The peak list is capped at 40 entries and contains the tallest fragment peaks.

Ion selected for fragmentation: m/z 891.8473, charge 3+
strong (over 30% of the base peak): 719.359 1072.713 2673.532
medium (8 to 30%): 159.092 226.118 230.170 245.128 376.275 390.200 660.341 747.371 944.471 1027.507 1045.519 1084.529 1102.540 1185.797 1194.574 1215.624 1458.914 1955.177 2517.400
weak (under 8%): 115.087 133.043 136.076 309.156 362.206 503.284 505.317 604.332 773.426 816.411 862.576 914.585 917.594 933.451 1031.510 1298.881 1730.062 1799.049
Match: [TMT6plex]-C[Carbamidomethyl]ITDPQTGLC[Carbamidomethyl]LLPLK[TMT6plex]EK[TMT6plex]
Assignment confidence: secure
Modified residues: a TMT 6/10/11-plex tag on the N-terminus, carbamidomethylation on C1, carbamidomethylation on C10, a TMT 6/10/11-plex tag on K15 and a TMT 6/10/11-plex tag on K17
Chemical formula: C110[13C]12H208N25[15N]3O33S2
Precursor error: -0.5 ppm
Share of listed intensity explained: 81%
Backbone bonds with an ion: 15 of 16
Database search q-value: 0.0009
Taxon: Homo sapiens
Neutral mass: 2672.520 Da
Order not shown by the fragments: P13-L14
Annotated peaks:
133.043	Imm-C(cam)
226.118	PQ internal
230.170	whole tag
362.206	a1
376.275	y1
390.200	b1
503.284	b2
505.317	y2
604.332	b3
719.359	b4
816.411	b5
862.576	y3
944.471	b6
1027.507	b7-H2O
1045.519	b7
1072.713	y5
1084.529	b8-H2O
1102.540	b8
1185.797	y6
1215.624	b9
1298.881	y7
1458.914	y8
1730.062	y11
1955.177	y13
2673.532	precursor

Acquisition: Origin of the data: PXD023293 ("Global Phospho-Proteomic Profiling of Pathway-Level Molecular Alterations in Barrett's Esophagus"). The sample is from Homo sapiens. Experimental condition: material: esophageal biopsy; multiplexed: Barrett's esophagus, paired adjacent normal and non-Barrett's control biopsies. Enzyme: trypsin. These spectra were measured on Q Exactive HF-X. The software merged each recognised isotope cluster into one peak at charge 1.